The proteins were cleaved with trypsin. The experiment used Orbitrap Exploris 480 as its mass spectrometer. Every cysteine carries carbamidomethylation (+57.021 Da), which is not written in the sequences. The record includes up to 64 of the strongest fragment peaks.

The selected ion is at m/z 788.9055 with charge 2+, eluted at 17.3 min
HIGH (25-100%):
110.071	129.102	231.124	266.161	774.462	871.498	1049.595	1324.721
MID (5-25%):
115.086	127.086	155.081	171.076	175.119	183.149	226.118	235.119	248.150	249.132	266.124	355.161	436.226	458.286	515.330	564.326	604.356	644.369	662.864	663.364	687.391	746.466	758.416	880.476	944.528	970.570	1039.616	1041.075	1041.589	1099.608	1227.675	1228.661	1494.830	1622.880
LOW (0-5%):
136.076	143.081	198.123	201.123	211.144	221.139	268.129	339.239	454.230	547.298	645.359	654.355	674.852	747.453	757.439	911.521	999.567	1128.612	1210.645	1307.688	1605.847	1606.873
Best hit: EVGPTYKDPVCLAK
Posterior probability: 0.60
Observed mass: 1575.796 Da
Ion assignments: y1-H2O 129.10 | imm Y 136.08 | a2 201.12 | b3-H2O 268.13 | y9^2+ 547.30 | y12^2+ 674.85 | y6 687.39